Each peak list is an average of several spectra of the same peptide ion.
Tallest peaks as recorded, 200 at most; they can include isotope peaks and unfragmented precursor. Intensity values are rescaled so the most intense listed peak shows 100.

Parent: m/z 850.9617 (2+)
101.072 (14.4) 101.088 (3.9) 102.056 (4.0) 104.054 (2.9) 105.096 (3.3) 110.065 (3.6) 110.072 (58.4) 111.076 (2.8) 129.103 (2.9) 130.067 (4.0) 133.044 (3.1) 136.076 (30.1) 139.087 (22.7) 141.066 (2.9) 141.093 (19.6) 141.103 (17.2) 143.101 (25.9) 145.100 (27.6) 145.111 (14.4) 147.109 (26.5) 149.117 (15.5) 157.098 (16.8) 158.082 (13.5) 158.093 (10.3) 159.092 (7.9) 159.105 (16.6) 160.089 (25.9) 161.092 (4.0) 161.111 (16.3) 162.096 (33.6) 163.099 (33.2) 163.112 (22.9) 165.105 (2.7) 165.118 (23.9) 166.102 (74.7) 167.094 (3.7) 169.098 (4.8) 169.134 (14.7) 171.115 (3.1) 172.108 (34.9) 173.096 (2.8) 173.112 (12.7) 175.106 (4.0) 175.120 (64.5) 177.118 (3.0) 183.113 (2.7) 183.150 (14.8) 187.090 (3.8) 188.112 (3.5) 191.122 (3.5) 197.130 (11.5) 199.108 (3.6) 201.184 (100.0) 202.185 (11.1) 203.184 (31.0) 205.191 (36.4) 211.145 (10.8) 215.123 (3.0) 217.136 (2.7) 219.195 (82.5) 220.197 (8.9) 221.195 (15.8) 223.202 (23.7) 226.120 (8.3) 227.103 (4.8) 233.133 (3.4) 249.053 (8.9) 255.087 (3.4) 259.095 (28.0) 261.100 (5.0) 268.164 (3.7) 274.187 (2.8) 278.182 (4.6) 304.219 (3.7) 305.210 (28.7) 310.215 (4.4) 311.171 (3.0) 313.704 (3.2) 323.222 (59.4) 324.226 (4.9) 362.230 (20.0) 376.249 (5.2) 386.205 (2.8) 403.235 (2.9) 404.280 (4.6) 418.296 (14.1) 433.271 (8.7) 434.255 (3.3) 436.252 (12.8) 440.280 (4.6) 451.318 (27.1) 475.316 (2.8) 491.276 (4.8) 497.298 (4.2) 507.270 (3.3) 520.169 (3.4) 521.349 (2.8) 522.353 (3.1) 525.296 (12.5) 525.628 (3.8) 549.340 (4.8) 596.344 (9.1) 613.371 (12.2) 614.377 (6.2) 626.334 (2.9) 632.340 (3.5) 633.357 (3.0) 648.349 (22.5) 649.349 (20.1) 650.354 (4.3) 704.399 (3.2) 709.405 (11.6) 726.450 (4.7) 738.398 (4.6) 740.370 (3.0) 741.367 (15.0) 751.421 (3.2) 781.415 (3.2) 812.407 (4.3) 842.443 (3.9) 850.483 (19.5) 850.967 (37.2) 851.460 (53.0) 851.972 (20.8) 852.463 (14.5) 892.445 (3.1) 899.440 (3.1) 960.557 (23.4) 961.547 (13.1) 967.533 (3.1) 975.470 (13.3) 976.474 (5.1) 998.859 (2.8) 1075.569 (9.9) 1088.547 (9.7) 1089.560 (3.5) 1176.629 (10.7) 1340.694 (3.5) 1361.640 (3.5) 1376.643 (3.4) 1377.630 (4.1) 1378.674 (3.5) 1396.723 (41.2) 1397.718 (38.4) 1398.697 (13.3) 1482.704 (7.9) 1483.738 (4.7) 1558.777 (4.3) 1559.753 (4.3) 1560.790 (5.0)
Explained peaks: y1 +R = 175.120, y3 +VE = 403.235, y5 +PI = 613.371, y6 +L = 726.450, y8 +AY = 960.557, y9 +D = 1075.569, y10 +T = 1176.629, b1 +[+304.2054]-G = 362.230, b2 +Y = 525.296, b3 +T = 626.334, b4 +D = 741.367, b5 +A = 812.407, b6 +Y = 975.470, b7 +L = 1088.547, y1-NH3 = 158.093, y3-NH3 = 386.205, y5-NH3 = 596.344, y6-NH3 = 709.405, y7-H2O^2 = 436.252, b2-H2O = 507.270, a2 = 497.298, prec-NH3^2 = 842.443, prec^2 = 850.967, immonium E = 102.056, immonium Y = 136.076, cleaved tag = 305.210, y5 13C = 614.377, prec^2 13C = 851.460, prec^2 13C2 = 851.972, prec^2 13C3 = 852.463, y8 13C = 961.547, b6 13C = 976.474, b7 13C = 1089.560
ID: [+304.2054]-GYTDAYLPIVER
Assignment confidence: confident
PTMs: an iTRAQ 8-plex tag on the N-terminus; Molecular formula: C71[13C]7H121N18[15N]O23; Explained intensity: 24%; Backbone bonds with an ion: 9 of 11; Taxon: Escherichia coli; Residues whose order the peaks leave open: P8-I9, V10-E11

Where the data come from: Sample organism: Escherichia coli. Fragmentation was done with HCD.